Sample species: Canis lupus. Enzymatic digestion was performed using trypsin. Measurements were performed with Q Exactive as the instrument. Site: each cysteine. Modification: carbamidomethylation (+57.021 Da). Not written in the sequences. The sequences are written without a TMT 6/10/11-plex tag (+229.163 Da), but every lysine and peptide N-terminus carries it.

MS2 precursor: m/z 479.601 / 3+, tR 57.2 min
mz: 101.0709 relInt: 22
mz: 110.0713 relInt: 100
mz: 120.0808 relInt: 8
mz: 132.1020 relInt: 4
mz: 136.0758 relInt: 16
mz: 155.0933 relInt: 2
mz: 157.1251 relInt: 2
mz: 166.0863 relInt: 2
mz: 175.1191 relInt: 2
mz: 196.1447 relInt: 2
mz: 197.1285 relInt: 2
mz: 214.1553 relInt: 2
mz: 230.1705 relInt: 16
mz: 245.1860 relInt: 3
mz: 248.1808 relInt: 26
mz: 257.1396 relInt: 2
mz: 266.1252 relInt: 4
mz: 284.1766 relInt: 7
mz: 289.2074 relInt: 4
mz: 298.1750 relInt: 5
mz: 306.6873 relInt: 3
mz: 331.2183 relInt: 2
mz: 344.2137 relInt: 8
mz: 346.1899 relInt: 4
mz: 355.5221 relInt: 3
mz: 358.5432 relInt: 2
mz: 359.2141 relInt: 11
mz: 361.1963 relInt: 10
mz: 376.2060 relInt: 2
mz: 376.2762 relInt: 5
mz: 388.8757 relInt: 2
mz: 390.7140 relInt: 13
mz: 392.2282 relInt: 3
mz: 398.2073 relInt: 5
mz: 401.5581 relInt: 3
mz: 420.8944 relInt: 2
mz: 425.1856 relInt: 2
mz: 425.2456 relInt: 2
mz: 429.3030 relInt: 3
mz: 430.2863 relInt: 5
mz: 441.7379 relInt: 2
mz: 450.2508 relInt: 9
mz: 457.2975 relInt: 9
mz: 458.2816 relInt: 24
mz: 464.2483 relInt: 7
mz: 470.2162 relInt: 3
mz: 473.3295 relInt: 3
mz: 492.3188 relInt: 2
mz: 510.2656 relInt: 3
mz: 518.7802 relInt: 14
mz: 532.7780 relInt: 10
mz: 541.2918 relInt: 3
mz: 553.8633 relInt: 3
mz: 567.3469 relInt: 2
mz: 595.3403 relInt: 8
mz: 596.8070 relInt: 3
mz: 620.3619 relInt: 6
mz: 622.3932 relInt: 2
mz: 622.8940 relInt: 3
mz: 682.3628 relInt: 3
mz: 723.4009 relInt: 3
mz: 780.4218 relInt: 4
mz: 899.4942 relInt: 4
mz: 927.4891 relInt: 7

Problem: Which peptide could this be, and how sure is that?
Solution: EVHQGFHQLL (near certain)

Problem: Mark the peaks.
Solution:
132.1020 y1 +L
245.1860 y2 +L
359.2141 b1 +E
458.2816 b2 +V
595.3403 b3 +H
298.1750 b3++
723.4009 b4 +Q
780.4218 b5 +G
390.7140 b5++
927.4891 b6 +F
464.2483 b6++
532.7780 b7++ +H
596.8070 b8++ +Q
331.2183 a1
430.2863 a2
567.3469 a3
899.4942 a6
266.1252 internal-HQ
470.2162 internal-HQGF
101.0709 imm(Q)
110.0713 imm(H)
120.0808 imm(F)
230.1705 cleaved tag